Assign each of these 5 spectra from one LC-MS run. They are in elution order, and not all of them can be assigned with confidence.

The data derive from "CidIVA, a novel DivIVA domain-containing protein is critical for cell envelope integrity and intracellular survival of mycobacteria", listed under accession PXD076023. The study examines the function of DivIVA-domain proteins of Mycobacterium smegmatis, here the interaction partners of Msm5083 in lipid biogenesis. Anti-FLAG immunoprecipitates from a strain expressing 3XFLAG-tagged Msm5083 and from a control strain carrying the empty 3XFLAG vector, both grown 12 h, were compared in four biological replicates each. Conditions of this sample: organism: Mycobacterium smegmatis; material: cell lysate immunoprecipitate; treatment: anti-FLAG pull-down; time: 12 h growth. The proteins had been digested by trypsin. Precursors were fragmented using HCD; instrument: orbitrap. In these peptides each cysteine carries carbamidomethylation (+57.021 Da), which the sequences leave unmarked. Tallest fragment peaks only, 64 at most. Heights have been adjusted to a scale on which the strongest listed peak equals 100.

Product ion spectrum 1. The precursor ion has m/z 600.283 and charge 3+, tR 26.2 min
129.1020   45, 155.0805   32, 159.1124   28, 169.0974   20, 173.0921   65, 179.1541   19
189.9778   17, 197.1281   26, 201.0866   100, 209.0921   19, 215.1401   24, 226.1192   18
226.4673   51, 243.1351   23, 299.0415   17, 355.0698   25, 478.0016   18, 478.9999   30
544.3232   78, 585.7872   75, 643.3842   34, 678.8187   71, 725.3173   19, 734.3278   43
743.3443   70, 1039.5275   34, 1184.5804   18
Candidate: AEIEGEMGDSHVGLQAR
Match confidence: 65%
Competing matches: AELEGEMGDSHVGLQAR (25%)
These differ only by I and L, which have the same mass.
What each peak is, assuming the first:
129.1020   45 (?), 155.0805   32 (?), 159.1124   28 (?), 169.0974   20 (?), 173.0921   65 (a2), 179.1541   19 (?)
189.9778   17 (?), 197.1281   26 (?), 201.0866   100 (b2), 209.0921   19 (?), 215.1401   24 (int EI-CO), 226.1192   18 (?)
226.4673   51 (?), 243.1351   23 (int EI), 299.0415   17 (?), 355.0698   25 (?), 478.0016   18 (?), 478.9999   30 (?)
544.3232   78 (y5), 585.7872   75 (y11++), 643.3842   34 (y6), 678.8187   71 (y13++), 725.3173   19 (?), 734.3278   43 (y14-H2O++)
743.3443   70 (y14++), 1039.5275   34 (y10), 1184.5804   18 (?)

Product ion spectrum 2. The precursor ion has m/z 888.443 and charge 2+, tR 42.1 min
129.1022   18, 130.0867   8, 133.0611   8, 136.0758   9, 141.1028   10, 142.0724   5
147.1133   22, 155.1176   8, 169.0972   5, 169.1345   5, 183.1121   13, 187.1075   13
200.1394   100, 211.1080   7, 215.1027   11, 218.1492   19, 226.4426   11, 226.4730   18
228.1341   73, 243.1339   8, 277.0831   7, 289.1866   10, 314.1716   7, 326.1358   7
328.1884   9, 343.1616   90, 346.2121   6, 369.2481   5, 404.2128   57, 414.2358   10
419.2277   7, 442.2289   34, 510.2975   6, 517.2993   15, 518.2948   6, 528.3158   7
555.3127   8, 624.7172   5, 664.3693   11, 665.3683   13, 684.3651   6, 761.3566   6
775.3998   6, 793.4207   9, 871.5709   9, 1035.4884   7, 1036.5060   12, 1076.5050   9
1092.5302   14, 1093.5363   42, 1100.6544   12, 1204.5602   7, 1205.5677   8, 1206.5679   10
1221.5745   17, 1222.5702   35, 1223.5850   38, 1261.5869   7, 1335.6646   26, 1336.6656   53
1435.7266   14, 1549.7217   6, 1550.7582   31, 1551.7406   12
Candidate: NINVLEGNEQFVNSAK
Match confidence: 90%
Calculated mass: 1774.8850 Da | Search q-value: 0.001 | Residues the ladder does not order: N1-I2, N3-V4, N8-E9, N13-S14
What each peak is:
129.1022   18 (y1-H2O), 130.0867   8 (y1-NH3), 133.0611   8 (?), 136.0758   9 (?), 141.1028   10 (?), 142.0724   5 (?)
147.1133   22 (y1), 155.1176   8 (?), 169.0972   5 (?), 169.1345   5 (?), 183.1121   13 (?), 187.1075   13 (?)
200.1394   100 (a2), 211.1080   7 (b2-NH3), 215.1027   11 (?), 218.1492   19 (y2), 226.4426   11 (?), 226.4730   18 (?)
228.1341   73 (b2), 243.1339   8 (?), 277.0831   7 (?), 289.1866   10 (?), 314.1716   7 (?), 326.1358   7 (?)
328.1884   9 (?), 343.1616   90 (?), 346.2121   6 (?), 369.2481   5 (?), 404.2128   57 (?), 414.2358   10 (?)
419.2277   7 (y4), 442.2289   34 (?), 510.2975   6 (?), 517.2993   15 (?), 518.2948   6 (y5), 528.3158   7 (?)
555.3127   8 (?), 624.7172   5 (?), 664.3693   11 (?), 665.3683   13 (y6), 684.3651   6 (?), 761.3566   6 (?)
775.3998   6 (y7-H2O), 793.4207   9 (y7), 871.5709   9 (?), 1035.4884   7 (?), 1036.5060   12 (y9), 1076.5050   9 (y10-NH3)
1092.5302   14 (?), 1093.5363   42 (y10), 1100.6544   12 (?), 1204.5602   7 (y11-H2O), 1205.5677   8 (y11-H2O isotope), 1206.5679   10 (y11-H2O 2nd isotope)
1221.5745   17 (?), 1222.5702   35 (y11), 1223.5850   38 (?), 1261.5869   7 (?), 1335.6646   26 (y12), 1336.6656   53 (?)
1435.7266   14 (?), 1549.7217   6 (?), 1550.7582   31 (?), 1551.7406   12 (?)

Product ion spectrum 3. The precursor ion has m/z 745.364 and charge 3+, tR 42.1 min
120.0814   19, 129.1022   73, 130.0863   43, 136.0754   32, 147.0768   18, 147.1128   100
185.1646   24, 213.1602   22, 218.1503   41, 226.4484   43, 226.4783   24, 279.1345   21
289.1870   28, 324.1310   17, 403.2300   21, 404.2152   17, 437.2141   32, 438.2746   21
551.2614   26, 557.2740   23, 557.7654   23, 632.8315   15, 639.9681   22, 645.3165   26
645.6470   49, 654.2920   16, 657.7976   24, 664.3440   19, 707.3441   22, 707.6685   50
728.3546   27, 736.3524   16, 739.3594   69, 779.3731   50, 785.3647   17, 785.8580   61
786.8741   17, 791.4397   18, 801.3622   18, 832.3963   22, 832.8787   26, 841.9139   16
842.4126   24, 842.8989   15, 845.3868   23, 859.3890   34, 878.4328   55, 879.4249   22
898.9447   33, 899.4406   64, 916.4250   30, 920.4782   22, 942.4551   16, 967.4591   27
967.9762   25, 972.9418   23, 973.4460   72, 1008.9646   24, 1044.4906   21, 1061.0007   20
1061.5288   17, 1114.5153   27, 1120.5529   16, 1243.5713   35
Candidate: LGEHNINVLEGNEQFVNSAK with a sodium ion in place of a proton (+21.982 Da) (unlocalised)
Match confidence: 40%
What each peak is:
120.0814   19 (immonium F), 129.1022   73 (y1-H2O), 130.0863   43 (y1-NH3), 136.0754   32 (?), 147.0768   18 (?), 147.1128   100 (y1)
185.1646   24 (?), 213.1602   22 (?), 218.1503   41 (y2), 226.4484   43 (?), 226.4783   24 (?), 279.1345   21 (?)
289.1870   28 (?), 324.1310   17 (int GEH), 403.2300   21 (?), 404.2152   17 (?), 437.2141   32 (b4), 438.2746   21 (?)
551.2614   26 (b5), 557.2740   23 (?), 557.7654   23 (?), 632.8315   15 (?), 639.9681   22 (?), 645.3165   26 (?)
645.6470   49 (y17+++), 654.2920   16 (?), 657.7976   24 (?), 664.3440   19 (b6), 707.3441   22 (?), 707.6685   50 (y19+++)
728.3546   27 (?), 736.3524   16 (?), 739.3594   69 (parent-H2O+++), 779.3731   50 (?), 785.3647   17 (b14++), 785.8580   61 (?)
786.8741   17 (?), 791.4397   18 (?), 801.3622   18 (?), 832.3963   22 (?), 832.8787   26 (?), 841.9139   16 (?)
842.4126   24 (y15++), 842.8989   15 (?), 845.3868   23 (?), 859.3890   34 (?), 878.4328   55 (?), 879.4249   22 (?)
898.9447   33 (?), 899.4406   64 (y16++), 916.4250   30 (?), 920.4782   22 (?), 942.4551   16 (?), 967.4591   27 (?)
967.9762   25 (y17++), 972.9418   23 (?), 973.4460   72 (?), 1008.9646   24 (b18++), 1044.4906   21 (b19++), 1061.0007   20 (y19++)
1061.5288   17 (?), 1114.5153   27 (?), 1120.5529   16 (?), 1243.5713   35 (?)

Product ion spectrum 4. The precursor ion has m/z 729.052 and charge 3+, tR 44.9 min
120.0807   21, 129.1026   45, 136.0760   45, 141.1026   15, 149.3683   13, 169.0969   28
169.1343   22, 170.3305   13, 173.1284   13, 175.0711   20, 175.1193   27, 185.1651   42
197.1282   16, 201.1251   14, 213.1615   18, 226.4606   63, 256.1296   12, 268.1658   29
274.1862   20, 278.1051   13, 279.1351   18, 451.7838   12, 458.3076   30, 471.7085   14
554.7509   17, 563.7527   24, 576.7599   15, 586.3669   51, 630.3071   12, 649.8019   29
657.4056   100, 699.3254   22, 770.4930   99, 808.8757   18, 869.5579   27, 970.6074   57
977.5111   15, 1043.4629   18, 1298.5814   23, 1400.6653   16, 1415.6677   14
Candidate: KTDDVAGD(-18.01)GTTTATVLAQALVR
Match confidence: 45%
Competing matches: KTDDVAGDGT(-18.01)TTATVLAQALVR (20%); KTDDVAGDGTT(-18.01)TATVLAQALVR (10%)
The site of the modification is ambiguous.
What each peak is, assuming the first:
120.0807   21 (?), 129.1026   45 (?), 136.0760   45 (?), 141.1026   15 (?), 149.3683   13 (?), 169.0969   28 (?)
169.1343   22 (?), 170.3305   13 (?), 173.1284   13 (int TV-CO), 175.0711   20 (?), 175.1193   27 (y1), 185.1651   42 (int VL-CO)
197.1282   16 (?), 201.1251   14 (int TV), 213.1615   18 (int VL), 226.4606   63 (?), 256.1296   12 (?), 268.1658   29 (?)
274.1862   20 (y2), 278.1051   13 (?), 279.1351   18 (?), 451.7838   12 (?), 458.3076   30 (y4), 471.7085   14 (b10++)
554.7509   17 (?), 563.7527   24 (b12-H2O++), 576.7599   15 (?), 586.3669   51 (y5), 630.3071   12 (b6), 649.8019   29 (b14-H2O++)
657.4056   100 (y6), 699.3254   22 (b15-H2O++), 770.4930   99 (y7), 808.8757   18 (?), 869.5579   27 (y8), 970.6074   57 (y9)
977.5111   15 (?), 1043.4629   18 (b11), 1298.5814   23 (b14-H2O), 1400.6653   16 (?), 1415.6677   14 (b15)

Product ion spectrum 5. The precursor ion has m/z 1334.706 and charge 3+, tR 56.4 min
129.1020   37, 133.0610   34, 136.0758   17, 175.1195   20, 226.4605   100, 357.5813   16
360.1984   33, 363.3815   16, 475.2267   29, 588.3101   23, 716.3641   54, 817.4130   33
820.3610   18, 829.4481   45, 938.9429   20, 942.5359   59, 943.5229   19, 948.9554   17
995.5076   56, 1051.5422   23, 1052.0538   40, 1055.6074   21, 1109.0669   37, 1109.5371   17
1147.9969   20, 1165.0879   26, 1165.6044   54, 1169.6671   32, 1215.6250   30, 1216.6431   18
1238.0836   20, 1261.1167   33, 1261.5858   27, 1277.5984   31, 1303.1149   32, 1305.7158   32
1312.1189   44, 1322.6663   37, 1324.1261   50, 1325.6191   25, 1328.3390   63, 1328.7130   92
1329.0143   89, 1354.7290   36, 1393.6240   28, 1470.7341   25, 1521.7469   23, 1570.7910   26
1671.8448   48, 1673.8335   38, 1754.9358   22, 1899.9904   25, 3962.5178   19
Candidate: DYSQYYRTIEELQNKILTATVDNANILLQIDNAR with an M+3 precursor
Match confidence: 80%
What each peak is:
129.1020   37 (?), 133.0610   34 (?), 136.0758   17 (immonium Y), 175.1195   20 (y1), 226.4605   100 (?), 357.5813   16 (?)
360.1984   33 (y3), 363.3815   16 (?), 475.2267   29 (y4), 588.3101   23 (y5), 716.3641   54 (y6), 817.4130   33 (?)
820.3610   18 (?), 829.4481   45 (y7), 938.9429   20 (?), 942.5359   59 (y8), 943.5229   19 (?), 948.9554   17 (?)
995.5076   56 (?), 1051.5422   23 (?), 1052.0538   40 (?), 1055.6074   21 (y9), 1109.0669   37 (?), 1109.5371   17 (?)
1147.9969   20 (?), 1165.0879   26 (?), 1165.6044   54 (b19++), 1169.6671   32 (y10), 1215.6250   30 (?), 1216.6431   18 (?)
1238.0836   20 (?), 1261.1167   33 (?), 1261.5858   27 (?), 1277.5984   31 (?), 1303.1149   32 (?), 1305.7158   32 (?)
1312.1189   44 (?), 1322.6663   37 (?), 1324.1261   50 (?), 1325.6191   25 (?), 1328.3390   63 (?), 1328.7130   92 (?)
1329.0143   89 (?), 1354.7290   36 (y12), 1393.6240   28 (?), 1470.7341   25 (?), 1521.7469   23 (?), 1570.7910   26 (?)
1671.8448   48 (?), 1673.8335   38 (?), 1754.9358   22 (?), 1899.9904   25 (?), 3962.5178   19 (?)